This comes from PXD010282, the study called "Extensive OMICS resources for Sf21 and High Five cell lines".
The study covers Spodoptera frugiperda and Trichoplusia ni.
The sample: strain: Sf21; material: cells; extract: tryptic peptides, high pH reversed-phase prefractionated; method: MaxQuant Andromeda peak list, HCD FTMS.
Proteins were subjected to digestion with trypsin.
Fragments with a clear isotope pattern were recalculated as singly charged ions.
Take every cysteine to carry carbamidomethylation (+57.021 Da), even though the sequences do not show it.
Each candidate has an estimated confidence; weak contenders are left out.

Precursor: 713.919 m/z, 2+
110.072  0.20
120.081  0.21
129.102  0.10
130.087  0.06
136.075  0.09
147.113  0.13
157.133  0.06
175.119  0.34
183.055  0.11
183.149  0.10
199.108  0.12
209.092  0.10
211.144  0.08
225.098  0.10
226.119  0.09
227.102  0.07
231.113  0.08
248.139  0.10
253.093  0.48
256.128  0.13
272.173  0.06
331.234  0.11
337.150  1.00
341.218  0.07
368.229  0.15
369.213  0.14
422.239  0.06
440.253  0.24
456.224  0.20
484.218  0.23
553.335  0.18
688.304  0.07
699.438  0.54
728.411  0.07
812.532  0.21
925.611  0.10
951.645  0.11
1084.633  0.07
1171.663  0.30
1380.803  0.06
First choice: EPQFIIPSAIAIK (99%)
Mods: none; Elemental formula: C68H111N15O18; Matched intensity: 60%; Bond coverage: 6 of 12; Observed mass: 1425.823 Da
Ion assignments: y1 (147.11); y3 (331.23); y7 (699.44); y8 (812.53); y9 (925.61); b2 (227.10); y1-H2O (129.10); y1-NH3 (130.09); y7-H2O²⁺ (341.22); b2-H2O (209.09); b3-H2O (337.15); b4-H2O (484.22); a2 (199.11); internal IP-CO (183.15); internal IP (211.14); internal PQ (226.12); internal PSA (256.13); internal IPSA (369.21); internal PSAIA (440.25); internal PSAIAI (553.34); F immonium (120.08)